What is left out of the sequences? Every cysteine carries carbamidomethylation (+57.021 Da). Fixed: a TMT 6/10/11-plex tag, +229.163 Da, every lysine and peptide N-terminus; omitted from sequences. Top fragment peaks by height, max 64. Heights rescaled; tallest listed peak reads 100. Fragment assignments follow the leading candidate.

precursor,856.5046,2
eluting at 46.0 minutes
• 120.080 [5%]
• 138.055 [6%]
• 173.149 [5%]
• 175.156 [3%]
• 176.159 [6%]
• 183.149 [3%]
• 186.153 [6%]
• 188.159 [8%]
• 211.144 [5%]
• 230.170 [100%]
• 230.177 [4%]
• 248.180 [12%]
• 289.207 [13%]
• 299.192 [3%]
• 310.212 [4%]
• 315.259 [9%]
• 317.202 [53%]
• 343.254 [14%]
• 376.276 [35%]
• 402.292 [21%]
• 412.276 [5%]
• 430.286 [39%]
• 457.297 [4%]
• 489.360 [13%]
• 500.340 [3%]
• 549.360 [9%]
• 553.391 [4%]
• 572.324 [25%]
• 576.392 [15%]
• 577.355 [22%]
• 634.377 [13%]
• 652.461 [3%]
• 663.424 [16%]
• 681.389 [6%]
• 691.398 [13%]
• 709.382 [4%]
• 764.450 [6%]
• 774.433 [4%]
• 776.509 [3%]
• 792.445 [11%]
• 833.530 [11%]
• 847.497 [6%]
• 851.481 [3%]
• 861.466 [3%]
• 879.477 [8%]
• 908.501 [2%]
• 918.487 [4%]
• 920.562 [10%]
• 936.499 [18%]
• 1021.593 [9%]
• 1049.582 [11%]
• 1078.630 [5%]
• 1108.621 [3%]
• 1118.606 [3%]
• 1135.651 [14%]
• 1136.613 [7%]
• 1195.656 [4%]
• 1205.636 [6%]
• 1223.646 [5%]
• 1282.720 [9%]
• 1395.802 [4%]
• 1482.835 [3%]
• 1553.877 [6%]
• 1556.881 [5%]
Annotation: 376.28 is y1+; 489.36 is y2+; 576.39 is y3+; 663.42 is y4+; 776.51 is y5+; 833.53 is y6+; 920.56 is y7+; 1078.63 is y9+; 1135.65 is y10+; 1282.72 is y11+; 1395.80 is y12+; 317.20 is b1+; 430.29 is b2+; 577.36 is b3+; 634.38 is b4+; 691.40 is b5+; 792.45 is b6+; 879.48 is b7+; 936.50 is b8+; 1049.58 is b9+; 1136.61 is b10+; 1223.65 is b11+; 412.28 is b2-H2O+; 774.43 is b6-H2O+; 861.47 is b7-H2O+; 918.49 is b8-H2O+; 1118.61 is b10-H2O+; 1205.64 is b11-H2O+; 289.21 is a1+; 402.29 is a2+; 549.36 is a3+; 764.45 is a6+; 851.48 is a7+; 908.50 is a8+; 1021.59 is a9+; 1108.62 is a10+; 1195.66 is a11+; 847.50 is precursor-H2O++; 120.08 is immonium F; 230.17 is cleaved tag
First choice: SLFGGTSGLSSLK (confidence 0.99)
Modifications: only the fixed ones
Theoretical neutral mass: 1710.9922 Da
Precursor mass error: +1.4 ppm
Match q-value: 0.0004
Source protein: HECT domain E3 ubiquitin protein ligase 4 (Hectd4, A0A8I5ZZM0)
Protein's organism: Rattus norvegicus
Measured neutral mass: 1710.995 Da
Order not fixed by the main ion series: none

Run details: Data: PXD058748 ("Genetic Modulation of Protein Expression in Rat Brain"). The sample originates from Rattus norvegicus. Sample details: material: whole brain. The peptides result from digestion with trypsin. Acquired on Orbitrap Fusion with HCD.